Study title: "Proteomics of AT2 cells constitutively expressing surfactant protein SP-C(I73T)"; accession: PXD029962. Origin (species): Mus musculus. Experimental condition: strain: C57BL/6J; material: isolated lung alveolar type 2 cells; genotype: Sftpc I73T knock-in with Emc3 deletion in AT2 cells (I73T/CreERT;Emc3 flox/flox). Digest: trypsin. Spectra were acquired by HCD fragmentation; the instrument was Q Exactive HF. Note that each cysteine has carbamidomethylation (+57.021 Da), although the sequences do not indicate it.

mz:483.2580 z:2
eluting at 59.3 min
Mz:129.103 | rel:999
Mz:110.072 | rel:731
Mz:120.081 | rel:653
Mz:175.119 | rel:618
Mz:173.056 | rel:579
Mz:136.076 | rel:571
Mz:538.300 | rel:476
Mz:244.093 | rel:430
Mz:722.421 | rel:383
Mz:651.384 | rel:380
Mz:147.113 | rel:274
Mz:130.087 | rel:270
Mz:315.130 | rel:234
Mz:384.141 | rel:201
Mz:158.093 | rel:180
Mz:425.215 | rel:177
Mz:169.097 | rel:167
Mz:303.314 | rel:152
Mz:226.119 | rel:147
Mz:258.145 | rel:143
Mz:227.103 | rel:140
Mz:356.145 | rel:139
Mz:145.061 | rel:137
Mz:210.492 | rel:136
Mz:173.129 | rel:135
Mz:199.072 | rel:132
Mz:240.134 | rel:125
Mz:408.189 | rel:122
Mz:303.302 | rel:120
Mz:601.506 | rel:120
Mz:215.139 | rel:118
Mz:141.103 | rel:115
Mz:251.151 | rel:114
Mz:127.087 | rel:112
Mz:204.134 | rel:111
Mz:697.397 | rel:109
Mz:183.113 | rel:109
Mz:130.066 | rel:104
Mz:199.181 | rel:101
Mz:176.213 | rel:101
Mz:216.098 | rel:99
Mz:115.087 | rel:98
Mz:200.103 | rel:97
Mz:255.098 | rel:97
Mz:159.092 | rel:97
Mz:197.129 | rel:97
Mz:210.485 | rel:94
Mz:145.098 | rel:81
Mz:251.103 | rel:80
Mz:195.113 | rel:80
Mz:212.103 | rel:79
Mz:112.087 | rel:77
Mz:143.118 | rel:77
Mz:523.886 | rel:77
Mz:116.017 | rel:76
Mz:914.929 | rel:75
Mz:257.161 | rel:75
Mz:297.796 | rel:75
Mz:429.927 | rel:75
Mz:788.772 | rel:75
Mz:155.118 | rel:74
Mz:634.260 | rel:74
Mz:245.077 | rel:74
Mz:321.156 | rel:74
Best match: DGAAILSYR [0.99]
Formula: C42H68N12O14
Calculated monoisotopic mass: 964.4978 Da
Mass error: +3.8 ppm
Matched intensity: 38%
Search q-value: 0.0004
Precursor neutral mass: 964.501 Da
Peak labels: 175.119 y(1), 425.215 y(3), 538.300 y(4), 651.384 y(5), 722.421 y(6), 173.056 b(2), 244.093 b(3), 315.130 b(4), 158.093 y(1)-17, 321.156 y(2)-17, 408.189 y(3)-17, 145.061 a(2), 216.098 a(3), 200.103 int. GAA, 112.087 R-17 immonium, 136.076 Y immonium